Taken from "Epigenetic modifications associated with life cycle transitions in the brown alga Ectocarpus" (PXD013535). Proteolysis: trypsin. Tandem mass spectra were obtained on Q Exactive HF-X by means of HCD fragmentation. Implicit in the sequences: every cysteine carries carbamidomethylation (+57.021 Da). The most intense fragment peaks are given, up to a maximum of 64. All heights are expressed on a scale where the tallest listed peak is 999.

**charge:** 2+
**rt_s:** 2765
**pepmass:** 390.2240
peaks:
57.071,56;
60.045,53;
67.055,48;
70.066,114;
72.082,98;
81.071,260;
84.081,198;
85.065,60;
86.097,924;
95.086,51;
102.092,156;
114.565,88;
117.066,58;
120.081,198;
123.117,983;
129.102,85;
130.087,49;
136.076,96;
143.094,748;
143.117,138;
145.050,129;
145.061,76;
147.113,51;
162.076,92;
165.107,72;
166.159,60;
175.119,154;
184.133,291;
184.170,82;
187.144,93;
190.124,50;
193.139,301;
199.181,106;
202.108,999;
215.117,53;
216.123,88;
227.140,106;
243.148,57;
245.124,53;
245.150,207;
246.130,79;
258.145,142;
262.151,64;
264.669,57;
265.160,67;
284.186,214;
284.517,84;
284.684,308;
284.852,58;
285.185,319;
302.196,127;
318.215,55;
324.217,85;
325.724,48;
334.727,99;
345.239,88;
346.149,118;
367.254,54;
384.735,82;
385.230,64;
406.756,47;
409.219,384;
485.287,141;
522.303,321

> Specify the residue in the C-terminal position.
Arginine, written R.

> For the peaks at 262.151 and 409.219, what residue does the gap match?
The residue mass of phenylalanine (F) is 147.068, which matches the gap of 147.068.

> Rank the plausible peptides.
SGLIFSR (confidence 95%)

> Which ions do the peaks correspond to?
86.097 (imm L/I) | 409.219 (y3) | 522.303 (y4) | 120.081 (imm F) | 175.119 (y1) | 258.145 (b3) | 145.061 (b2) | 262.151 (y2) | 117.066 (a2) | 60.045 (a1) | 245.124 (y2-NH3)